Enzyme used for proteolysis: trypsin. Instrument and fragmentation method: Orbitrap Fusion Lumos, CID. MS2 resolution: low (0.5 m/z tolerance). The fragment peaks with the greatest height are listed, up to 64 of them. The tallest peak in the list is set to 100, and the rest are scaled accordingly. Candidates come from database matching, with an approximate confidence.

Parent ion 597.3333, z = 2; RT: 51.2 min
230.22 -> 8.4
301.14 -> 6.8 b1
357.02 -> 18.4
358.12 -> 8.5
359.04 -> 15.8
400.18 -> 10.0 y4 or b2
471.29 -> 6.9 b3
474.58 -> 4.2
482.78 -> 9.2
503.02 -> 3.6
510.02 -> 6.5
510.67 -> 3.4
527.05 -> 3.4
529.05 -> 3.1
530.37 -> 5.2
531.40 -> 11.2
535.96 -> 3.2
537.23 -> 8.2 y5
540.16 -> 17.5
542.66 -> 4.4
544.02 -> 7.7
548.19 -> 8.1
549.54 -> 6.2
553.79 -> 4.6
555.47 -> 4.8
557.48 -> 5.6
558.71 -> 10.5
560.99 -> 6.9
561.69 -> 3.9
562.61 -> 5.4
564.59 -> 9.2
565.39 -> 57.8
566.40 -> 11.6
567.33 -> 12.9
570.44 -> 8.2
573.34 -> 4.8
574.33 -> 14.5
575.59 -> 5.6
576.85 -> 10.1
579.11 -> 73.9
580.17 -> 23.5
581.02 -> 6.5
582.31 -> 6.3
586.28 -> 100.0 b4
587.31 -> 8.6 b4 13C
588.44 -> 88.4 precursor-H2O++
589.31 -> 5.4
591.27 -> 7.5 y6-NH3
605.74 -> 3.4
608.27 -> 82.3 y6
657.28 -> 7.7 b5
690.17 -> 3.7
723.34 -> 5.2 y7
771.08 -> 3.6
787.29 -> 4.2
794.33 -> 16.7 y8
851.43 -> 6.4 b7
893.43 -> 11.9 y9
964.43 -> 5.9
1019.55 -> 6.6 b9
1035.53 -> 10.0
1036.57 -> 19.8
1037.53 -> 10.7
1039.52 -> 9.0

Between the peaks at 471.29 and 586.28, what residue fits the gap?
The match is aspartate (D): gap 114.99, residue mass 115.03.

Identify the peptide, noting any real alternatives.
[TMT6plex]-AVADAHGPAR (prob. 99%)

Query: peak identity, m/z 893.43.
Identity of m/z 893.43: y9 - the last 9 residues (VADAHGPAR), charge 1+.

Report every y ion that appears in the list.
y5, y6, y7, y8 and y9.

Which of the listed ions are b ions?
b1, b3, b4, b5, b7 and b9.